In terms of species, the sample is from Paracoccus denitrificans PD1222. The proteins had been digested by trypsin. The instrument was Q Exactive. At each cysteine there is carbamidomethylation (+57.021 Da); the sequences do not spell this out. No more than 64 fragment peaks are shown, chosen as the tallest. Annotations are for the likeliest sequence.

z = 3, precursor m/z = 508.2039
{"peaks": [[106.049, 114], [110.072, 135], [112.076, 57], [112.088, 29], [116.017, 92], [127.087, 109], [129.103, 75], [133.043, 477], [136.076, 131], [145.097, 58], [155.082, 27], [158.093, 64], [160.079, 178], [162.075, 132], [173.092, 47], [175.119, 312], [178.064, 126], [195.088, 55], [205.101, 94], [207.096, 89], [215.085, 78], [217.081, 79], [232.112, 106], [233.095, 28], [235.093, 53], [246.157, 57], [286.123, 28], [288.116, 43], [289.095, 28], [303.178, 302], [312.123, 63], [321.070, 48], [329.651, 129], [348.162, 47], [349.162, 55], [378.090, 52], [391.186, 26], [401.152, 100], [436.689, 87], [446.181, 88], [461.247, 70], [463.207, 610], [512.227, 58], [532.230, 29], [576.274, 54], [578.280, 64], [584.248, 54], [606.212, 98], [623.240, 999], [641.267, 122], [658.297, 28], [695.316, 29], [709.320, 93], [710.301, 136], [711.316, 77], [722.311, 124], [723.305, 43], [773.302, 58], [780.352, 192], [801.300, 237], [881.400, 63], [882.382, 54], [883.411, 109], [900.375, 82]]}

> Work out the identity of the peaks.
175.119 y1 | 246.157 y2 | 303.178 y3 | 463.207 y4 | 623.240 y5 | 312.123 y5^2 | 722.311 y6 | 155.082 b2 | 349.162 b4 | 512.227 b5 | 641.267 b6 | 801.300 b7 | 401.152 b7^2 | 900.375 b8 | 158.093 y1-17 | 446.181 y4-17 | 606.212 y5-17 | 127.087 a2 | 773.302 a7 | 195.088 internal-GH | 289.095 internal-CGA | 321.070 internal-CC | 378.090 internal-CCG | 584.248 internal-PGHYE | 110.072 immonium H | 112.088 immonium R-17 | 133.043 immonium C(cam) | 136.076 immonium Y

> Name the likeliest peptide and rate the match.
GPGHYECVCCGAR
ID confidence: 99%

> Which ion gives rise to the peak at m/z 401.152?
The m/z 401.152 peak is b7^2, meaning the first 7 residues (GPGHYEC), charge 2+.

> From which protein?
peptide-methionine (R)-S-oxide reductase (Pden_1893, A1B394), residues 41 to 53.

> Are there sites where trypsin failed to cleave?
Zero.